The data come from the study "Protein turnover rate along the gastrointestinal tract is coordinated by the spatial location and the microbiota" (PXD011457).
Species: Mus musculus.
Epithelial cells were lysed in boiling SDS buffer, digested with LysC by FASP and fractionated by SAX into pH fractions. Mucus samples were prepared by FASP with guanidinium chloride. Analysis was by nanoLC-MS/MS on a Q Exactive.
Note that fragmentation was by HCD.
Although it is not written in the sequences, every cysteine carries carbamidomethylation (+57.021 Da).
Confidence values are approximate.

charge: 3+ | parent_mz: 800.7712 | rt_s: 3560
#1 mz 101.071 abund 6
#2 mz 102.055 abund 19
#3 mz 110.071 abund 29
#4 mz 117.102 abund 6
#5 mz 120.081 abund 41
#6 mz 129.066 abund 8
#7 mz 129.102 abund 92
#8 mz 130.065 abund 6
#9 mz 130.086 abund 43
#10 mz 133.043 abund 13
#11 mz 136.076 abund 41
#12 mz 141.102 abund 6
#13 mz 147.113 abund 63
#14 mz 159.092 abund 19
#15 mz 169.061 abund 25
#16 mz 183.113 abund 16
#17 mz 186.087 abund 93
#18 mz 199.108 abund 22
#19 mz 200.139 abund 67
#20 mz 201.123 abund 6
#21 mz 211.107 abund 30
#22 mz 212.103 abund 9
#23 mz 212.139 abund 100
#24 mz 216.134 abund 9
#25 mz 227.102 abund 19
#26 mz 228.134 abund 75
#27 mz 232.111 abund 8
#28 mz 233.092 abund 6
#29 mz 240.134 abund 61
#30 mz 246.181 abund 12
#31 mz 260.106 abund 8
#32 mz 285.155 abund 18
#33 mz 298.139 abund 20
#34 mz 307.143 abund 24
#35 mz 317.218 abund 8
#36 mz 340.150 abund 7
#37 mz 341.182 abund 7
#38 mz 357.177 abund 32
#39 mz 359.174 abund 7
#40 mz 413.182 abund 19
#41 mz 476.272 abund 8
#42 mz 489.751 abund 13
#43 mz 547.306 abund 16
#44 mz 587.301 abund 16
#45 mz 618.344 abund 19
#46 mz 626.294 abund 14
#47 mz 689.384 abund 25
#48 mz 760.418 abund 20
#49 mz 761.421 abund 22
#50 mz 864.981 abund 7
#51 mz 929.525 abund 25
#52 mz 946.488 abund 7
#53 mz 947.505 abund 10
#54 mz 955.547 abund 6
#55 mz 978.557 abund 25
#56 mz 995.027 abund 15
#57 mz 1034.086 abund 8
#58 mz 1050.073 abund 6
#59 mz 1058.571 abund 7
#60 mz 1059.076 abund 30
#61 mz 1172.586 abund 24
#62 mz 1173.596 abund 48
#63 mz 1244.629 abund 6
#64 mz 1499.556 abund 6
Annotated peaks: b2 (186.087), y1-H2O (129.102), internal-GIG (228.134), y1 (147.113), y1-NH3 (130.086), y19++ (978.557), b2-NH3 (169.061), y2 (307.143), b12 (1172.586), b3 (285.155), b6-NH3 (626.294), Imm-C(cam) (133.043), internal-VCV (359.174), y20++ (1058.571), Imm-Q (101.071)
Top candidate: GQVCVVTGASRGIGRGIALQLCK (high)
Modified residues: only the fixed ones
Chemical formula: C100H178N34O30S2
Monoisotopic mass: 2399.2890 Da
Explained intensity: 36%
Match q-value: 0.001
From protein: Dehydrogenase/reductase SDR family member 1 (Dhrs1, Q99L04)
Taxon: Mus musculus
Observed mass: 2399.292 Da
Stretches of unproven order: G1-Q2, V5-G12, I13-L21